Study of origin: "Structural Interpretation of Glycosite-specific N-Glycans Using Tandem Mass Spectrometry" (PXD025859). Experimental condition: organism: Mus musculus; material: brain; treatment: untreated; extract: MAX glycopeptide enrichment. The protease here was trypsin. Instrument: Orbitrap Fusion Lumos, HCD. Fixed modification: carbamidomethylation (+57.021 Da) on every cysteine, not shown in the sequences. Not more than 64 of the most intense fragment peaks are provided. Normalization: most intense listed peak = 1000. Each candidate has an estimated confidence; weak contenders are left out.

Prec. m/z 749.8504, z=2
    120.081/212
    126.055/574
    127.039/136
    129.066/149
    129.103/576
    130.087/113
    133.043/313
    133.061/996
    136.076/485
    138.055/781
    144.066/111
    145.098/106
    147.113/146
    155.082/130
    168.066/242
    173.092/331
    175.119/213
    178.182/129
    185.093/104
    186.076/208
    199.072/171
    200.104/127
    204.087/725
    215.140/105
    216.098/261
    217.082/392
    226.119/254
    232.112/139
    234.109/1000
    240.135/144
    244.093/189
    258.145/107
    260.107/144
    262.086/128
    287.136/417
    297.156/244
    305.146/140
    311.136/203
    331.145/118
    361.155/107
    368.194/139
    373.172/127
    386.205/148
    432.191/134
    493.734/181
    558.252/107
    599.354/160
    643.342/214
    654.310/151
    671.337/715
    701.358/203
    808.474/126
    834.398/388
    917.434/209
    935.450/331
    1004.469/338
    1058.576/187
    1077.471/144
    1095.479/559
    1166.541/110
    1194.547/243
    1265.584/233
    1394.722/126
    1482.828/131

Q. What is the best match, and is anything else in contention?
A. KEDQGIYTCVATN (prob. 99%)

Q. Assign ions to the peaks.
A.
| m/z | ion |
|---|---|
| 234.109 | y2 |
| 133.061 | y1 |
| 671.337 | b6 |
| 1095.479 | b9 |
| 136.076 | Imm-Y |
| 287.136 | y3-H2O |
| 217.082 | y2-NH3 |
| 834.398 | b7 |
| 173.092 | internal AT |
| 935.450 | b8 |
| 133.043 | Imm-C(cam) |
| 216.098 | y2-H2O |
| 1194.547 | b10 |
| 1265.584 | b11 |
| 643.342 | a6 |
| 917.434 | b8-H2O |
| 244.093 | internal DQ |
| 654.310 | b6-NH3 |
| 386.205 | y4-H2O |
| 1077.471 | b9-H2O |
| 240.135 | b2-H2O |
| 260.107 | internal CV |
| 305.146 | y3 |
| 232.112 | internal CV-CO |
| 432.191 | internal TCVA |
| 155.082 | internal AT-H2O |
| 262.086 | internal TC |
| 373.172 | b3 |
| 331.145 | internal CVA |
| 258.145 | b2 |
| 558.252 | b5 |
| 361.155 | internal TCV |
| 145.098 | internal AT-CO |

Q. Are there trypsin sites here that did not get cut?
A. 1 found, after K1.